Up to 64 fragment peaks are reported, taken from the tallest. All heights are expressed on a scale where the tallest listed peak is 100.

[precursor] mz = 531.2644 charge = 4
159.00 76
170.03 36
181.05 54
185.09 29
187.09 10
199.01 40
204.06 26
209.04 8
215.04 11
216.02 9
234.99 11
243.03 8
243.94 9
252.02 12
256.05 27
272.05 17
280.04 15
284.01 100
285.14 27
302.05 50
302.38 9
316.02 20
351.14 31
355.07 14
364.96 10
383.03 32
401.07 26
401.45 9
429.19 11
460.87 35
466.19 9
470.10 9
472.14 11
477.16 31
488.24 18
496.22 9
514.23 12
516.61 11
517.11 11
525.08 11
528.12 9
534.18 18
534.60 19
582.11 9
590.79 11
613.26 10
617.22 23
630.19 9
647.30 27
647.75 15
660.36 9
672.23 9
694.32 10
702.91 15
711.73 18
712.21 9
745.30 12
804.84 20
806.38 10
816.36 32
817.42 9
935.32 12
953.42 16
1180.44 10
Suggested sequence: ED[Carbamidomethyl]VIWELLNHAQEHFGK
P(correct): 0.35
Other contenders: E[Carbamidomethyl]DVIWELLNHAQEHFGK 0.20; [Carbamidomethyl]-EDVIWELLNHAQEHFGK 0.15
The doubt is over which residue is modified.
Neutral mass: 2121.028 Da
Annotated peaks, taking the likeliest candidate:
m/z 159.00: immonium W
m/z 187.09: y2-17
m/z 204.06: y2
m/z 284.01: b2-18
m/z 302.05: b2
m/z 351.14: y3
m/z 383.03: b3-18
m/z 401.07: b3
m/z 477.16: y8(2+)
m/z 488.24: y4
m/z 496.22: b4-18
m/z 514.23: b4
m/z 528.12: b8(2+)
m/z 534.18: y9(2+)
m/z 590.79: y10(2+)
m/z 617.22: y5
m/z 647.30: y11(2+)
m/z 672.23: a5
m/z 702.91: y12-18(2+)
m/z 711.73: y12(2+)
m/z 745.30: y6
m/z 804.84: y13(2+)
m/z 816.36: y7
m/z 817.42: y7+i
m/z 953.42: y8
m/z 1180.44: y10

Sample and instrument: The enzyme used for digestion was trypsin. The spectra were recorded with HCD fragmentation. MS2 resolution: low (0.5 m/z tolerance).